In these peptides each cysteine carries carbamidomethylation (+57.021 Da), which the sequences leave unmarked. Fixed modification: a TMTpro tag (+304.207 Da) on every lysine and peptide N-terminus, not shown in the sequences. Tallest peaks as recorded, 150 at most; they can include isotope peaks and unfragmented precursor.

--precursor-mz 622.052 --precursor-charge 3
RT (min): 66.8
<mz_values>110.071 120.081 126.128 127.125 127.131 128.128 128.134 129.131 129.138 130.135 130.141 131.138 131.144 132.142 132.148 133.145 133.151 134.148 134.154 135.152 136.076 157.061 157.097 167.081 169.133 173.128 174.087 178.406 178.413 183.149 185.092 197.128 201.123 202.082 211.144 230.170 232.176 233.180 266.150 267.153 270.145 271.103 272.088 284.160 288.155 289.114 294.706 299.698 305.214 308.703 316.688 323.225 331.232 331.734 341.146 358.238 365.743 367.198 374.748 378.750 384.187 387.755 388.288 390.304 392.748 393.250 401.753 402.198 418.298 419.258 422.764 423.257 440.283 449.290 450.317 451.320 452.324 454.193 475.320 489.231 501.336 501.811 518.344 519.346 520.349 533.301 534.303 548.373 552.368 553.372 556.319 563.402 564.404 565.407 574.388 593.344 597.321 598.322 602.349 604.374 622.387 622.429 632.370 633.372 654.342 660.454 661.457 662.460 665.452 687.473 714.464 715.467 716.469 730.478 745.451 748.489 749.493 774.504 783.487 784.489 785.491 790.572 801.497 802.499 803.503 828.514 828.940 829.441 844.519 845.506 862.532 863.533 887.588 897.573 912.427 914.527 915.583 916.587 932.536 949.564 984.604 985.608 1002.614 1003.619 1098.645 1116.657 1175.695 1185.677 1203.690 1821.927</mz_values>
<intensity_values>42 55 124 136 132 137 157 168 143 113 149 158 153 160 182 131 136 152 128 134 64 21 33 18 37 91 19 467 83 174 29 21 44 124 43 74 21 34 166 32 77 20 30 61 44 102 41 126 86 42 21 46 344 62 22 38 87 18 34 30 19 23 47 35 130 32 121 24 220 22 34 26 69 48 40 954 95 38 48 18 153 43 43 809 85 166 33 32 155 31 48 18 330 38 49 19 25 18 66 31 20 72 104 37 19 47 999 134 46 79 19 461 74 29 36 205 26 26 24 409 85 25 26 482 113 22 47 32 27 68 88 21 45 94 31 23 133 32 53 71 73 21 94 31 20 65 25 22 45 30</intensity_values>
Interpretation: LTPVSLSNSPIK, probability 0.99
Mods: only the fixed ones; Intensity explained: 77%; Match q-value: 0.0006; Protein's organism: Homo sapiens; Residues the ladder does not order: P3-V4
Labelled peaks: {"451.320": "y1 +K", "564.404": "y2 +I", "661.457": "y3 +P", "331.232": "y3²⁺", "748.489": "y4 +S", "374.748": "y4²⁺", "862.532": "y5 +N", "949.564": "y6 +S", "418.298": "b1 +L", "519.346": "b2 +T", "715.467": "b4 +PV", "802.499": "b5 +S", "915.583": "b6 +L", "1002.614": "b7 +S", "1116.657": "b8 +N", "1203.690": "b9 +S", "730.478": "y4-H2O", "365.743": "y4-H2O²⁺", "844.519": "y5-H2O", "845.506": "y5-NH3", "422.764": "y5-H2O²⁺", "423.257": "y5-NH3²⁺", "932.536": "y6-NH3", "501.336": "b2-H2O", "784.489": "b5-H2O", "897.573": "b6-H2O", "984.604": "b7-H2O", "1098.645": "b8-H2O", "1185.677": "b9-H2O", "390.304": "a1", "687.473": "a4", "774.504": "a5", "887.588": "a6", "1175.695": "a9", "157.097": "int SP-CO", "167.081": "int SP-H2O", "169.133": "int PV-CO", "173.128": "int SL-CO", "174.087": "int SN-CO", "183.149": "int PI-CO", "185.092": "int SP", "197.128": "int PV", "201.123": "int SL", "202.082": "int SN", "211.144": "int PI", "266.150": "int PVS-H2O", "270.145": "int SLS-H2O", "271.103": "int SNS-H2O", "284.160": "int PVS", "288.155": "int SLS", "289.114": "int SNS", "402.198": "int SLSN", "598.322": "int PVSLSN", "305.214": "cleaved tag", "126.128": "reporter", "127.125": "reporter", "127.131": "reporter", "128.128": "reporter", "128.134": "reporter", "129.131": "reporter", "129.138": "reporter", "130.135": "reporter", "130.141": "reporter", "131.138": "reporter", "131.144": "reporter", "132.142": "reporter", "132.148": "reporter", "133.145": "reporter", "133.151": "reporter", "134.148": "reporter", "134.154": "reporter", "135.152": "reporter", "267.153": "int PVS-H2O+i", "331.734": "y3²⁺+i", "452.324": "y1+i", "520.349": "b2+i", "565.407": "y2+i", "662.460": "y3+i", "716.469": "b4+i", "749.493": "y4+i", "785.491": "b5-H2O+i", "803.503": "b5+i", "863.533": "y5+i", "916.587": "b6+i", "985.608": "b7-H2O+i", "1003.619": "b7+i"}

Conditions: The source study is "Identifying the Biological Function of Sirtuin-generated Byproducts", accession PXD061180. Taxonomy: Homo sapiens. Protein cleavage by trypsin. How were the spectra acquired? On Orbitrap Fusion Lumos, using HCD.